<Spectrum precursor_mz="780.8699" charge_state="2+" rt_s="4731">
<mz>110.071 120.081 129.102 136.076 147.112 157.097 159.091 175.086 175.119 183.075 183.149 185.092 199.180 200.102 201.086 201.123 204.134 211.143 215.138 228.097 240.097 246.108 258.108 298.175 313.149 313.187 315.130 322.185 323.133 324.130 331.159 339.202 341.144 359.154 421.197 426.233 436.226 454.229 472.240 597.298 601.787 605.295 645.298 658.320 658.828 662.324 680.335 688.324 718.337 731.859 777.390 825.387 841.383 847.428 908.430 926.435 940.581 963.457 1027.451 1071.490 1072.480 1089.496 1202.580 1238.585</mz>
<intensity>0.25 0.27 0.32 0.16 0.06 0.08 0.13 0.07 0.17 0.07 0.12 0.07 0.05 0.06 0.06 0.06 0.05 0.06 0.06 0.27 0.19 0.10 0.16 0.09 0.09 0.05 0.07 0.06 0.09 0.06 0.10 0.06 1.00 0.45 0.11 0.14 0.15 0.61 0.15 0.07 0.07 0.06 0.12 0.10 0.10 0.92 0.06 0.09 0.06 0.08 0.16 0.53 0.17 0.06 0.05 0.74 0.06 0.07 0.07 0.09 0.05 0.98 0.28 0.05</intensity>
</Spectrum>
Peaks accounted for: 175.119 -> y1, 322.185 -> y2, 436.226 -> y3, 662.324 -> y5, 825.387 -> y6, 926.435 -> y7, 1089.496 -> y8, 1202.580 -> y9, 201.086 -> b2, 258.108 -> b3, 359.154 -> b4, 472.240 -> b5, 645.298 -> y5-NH3, 908.430 -> y7-H2O, 1071.490 -> y8-H2O, 1072.480 -> y8-NH3, 183.075 -> b2-H2O, 240.097 -> b3-H2O, 341.144 -> b4-H2O, 454.229 -> b5-H2O, 718.337 -> b7-H2O, 331.159 -> a4, 215.138 -> int TL, 228.097 -> int SGT-H2O, 246.108 -> int SGT, 120.081 -> imm(F), 136.076 -> imm(Y)
Candidates: {"[Acetyl]-ASGTLYTYPENFR": "99%"}
Formula: C71H101N17O23
Calculated mass: 1559.7256 Da
Intensity explained: 70%
Bonds covered: 10 of 12
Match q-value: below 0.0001
Source protein: Elongation factor 1-gamma (103316711, A0A7M7H607)
Location: 2-14
Taxon: Nasonia vitripennis
Residues the ladder does not order: A1-S2, P9-E10

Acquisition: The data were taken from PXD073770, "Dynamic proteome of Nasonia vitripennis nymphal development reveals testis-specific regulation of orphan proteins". Sample organism: Nasonia vitripennis. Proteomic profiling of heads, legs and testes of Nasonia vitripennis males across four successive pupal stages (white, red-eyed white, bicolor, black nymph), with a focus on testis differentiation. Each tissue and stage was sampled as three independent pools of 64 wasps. Digestion: trypsin. Measurements were performed with Q Exactive HF as the instrument.